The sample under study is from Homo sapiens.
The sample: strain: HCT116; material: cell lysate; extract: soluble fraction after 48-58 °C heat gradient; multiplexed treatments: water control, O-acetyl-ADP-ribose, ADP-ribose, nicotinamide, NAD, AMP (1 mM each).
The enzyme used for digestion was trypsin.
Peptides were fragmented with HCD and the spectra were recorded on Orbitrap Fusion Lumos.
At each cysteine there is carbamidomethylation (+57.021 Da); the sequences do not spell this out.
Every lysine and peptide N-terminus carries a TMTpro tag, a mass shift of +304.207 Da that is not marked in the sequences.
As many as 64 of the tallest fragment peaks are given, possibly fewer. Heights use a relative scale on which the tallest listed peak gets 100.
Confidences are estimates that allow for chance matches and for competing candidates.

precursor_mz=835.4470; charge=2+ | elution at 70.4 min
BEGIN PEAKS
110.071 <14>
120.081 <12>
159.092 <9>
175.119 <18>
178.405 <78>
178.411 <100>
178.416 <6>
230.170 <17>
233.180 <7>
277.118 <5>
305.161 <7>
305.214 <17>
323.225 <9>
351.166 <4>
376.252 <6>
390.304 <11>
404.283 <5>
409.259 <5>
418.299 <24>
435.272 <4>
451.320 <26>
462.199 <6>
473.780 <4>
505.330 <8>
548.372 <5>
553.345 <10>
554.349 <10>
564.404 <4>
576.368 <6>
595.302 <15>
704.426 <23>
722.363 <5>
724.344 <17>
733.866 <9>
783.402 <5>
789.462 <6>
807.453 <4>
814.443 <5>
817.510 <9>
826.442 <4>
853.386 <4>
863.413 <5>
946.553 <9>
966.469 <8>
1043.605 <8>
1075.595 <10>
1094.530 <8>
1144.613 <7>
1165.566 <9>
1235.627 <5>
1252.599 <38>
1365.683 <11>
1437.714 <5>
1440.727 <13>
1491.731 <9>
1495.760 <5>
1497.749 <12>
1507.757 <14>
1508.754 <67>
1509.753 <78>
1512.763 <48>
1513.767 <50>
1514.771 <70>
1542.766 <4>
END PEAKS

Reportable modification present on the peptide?
No, there is none to report.

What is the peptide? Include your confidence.
LSAQIEECIFR
Confidence: 99%

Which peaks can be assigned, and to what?
120.081: imm. F; 175.119: y1; 305.161: y2-NH3; 305.214: intact tag; 390.304: a1; 418.299: b1; 435.272: y3; 505.330: b2; 548.372: a3; 576.368: b3; 595.302: y4; 704.426: b4; 724.344: y5; 817.510: b5; 826.442: prec-H2O(2+); 853.386: y6; 946.553: b6; 966.469: y7; 1075.595: b7; 1094.530: y8; 1165.566: y9; 1235.627: b8; 1252.599: y10

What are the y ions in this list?
y1, y3, y4, y5, y6, y7, y8, y9 and y10.

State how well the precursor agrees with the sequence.
theoretical_mz=835.4488; error=-2.1 ppm.

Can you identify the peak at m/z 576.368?
m/z 576.368 is identified as b3, representing the first 3 residues (LSA), charge 1+.

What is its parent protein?
Transcription elongation factor A protein 2 (TCEA2, Q15560), residues 166 to 176.